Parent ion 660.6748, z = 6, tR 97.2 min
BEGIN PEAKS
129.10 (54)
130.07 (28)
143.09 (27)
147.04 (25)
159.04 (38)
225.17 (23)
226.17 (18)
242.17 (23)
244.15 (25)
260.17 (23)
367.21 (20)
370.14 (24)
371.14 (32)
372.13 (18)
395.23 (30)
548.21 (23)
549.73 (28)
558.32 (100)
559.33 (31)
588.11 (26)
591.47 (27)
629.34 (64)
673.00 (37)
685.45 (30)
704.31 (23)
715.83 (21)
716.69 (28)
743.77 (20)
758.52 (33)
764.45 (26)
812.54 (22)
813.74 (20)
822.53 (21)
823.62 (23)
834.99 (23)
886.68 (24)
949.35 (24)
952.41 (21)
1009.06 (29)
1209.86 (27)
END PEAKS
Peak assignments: 129.10 -> y(1)-H2O | 143.09 -> a(2) | 147.04 -> y(1) | 159.04 -> W immonium | 242.17 -> y(2)-H2O | 260.17 -> y(2) | 367.21 -> a(4) | 370.14 -> y(3)-H2O | 371.14 -> y(3)-NH3 | 395.23 -> b(4) | 549.73 -> y(10)++ | 558.32 -> y(5) | 559.33 -> y(5) 13C | 591.47 -> b(6) | 629.34 -> y(6) | 673.00 -> b(18)+++ | 704.31 -> b(7) | 715.83 -> b(19)+++ | 758.52 -> y(7) | 952.41 -> b(17)++ | 1009.06 -> b(18)++ | 1209.86 -> b(22)++
ID: VASHPVLSHDDIFHSFLNQESGWKELLNEAGLQLK (highly likely)
Mods: none; Elemental formula: C179H272N48O54; Calculated mass: 3958.0014 Da; Share of listed intensity explained: 64%; Bonds covered: 13 of 34; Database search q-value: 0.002; From protein: PX domain-containing protein (XELAEV_18044348mg, A0A974BYJ3); Protein positions: 191-225; Organism: Xenopus laevis

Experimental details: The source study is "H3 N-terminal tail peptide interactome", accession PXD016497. This sample is of Xenopus laevis origin. Sample conditions: material: egg extract; extract: biotinylated H3.3 N-terminal tail peptide pull-down, streptavidin beads. Digestion was done with trypsin. Tandem mass spectra were obtained on Orbitrap Fusion by means of HCD fragmentation. Expect fragment mass errors of up to 0.5 m/z.